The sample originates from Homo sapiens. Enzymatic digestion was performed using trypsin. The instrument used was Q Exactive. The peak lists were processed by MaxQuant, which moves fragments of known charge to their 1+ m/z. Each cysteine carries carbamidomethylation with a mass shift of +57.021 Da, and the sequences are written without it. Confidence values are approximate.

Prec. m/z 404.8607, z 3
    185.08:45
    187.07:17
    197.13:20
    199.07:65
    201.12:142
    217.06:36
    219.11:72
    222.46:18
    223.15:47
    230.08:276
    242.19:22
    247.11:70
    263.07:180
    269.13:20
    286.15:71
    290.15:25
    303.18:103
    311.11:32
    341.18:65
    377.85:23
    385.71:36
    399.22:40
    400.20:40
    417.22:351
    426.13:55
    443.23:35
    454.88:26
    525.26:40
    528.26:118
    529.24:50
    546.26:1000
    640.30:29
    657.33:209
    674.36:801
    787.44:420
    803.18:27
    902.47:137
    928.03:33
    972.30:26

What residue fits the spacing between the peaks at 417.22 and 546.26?
They sit 129.04 apart, and that matches glutamate (E) (residue mass 129.04).

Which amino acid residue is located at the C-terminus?
It is arginine (R).

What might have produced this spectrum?
1. YM[Oxidation]DLKENQR [99%]

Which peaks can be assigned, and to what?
{"303.18": "y2", "417.22": "y3", "546.26": "y4", "674.36": "y5", "787.44": "y6", "902.47": "y7", "525.26": "y8(2+)", "311.11": "b2", "426.13": "b3", "286.15": "y2-NH3", "400.20": "y3-NH3", "528.26": "y4-H2O", "657.33": "y5-NH3", "385.71": "y6-NH3(2+)", "443.23": "y7-NH3(2+)", "247.11": "b2-CH4SO", "242.19": "internal-LK", "263.07": "internal-M[Oxidation]D"}

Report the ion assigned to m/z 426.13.
m/z 426.13 is b3: the first 3 residues (YMD), charge 1+.

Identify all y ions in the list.
y2, y3, y4, y5, y6, y7 and y8.

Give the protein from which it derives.
Transcriptional activator protein Pur-alpha (PURA, Q00577), residues 156 to 164.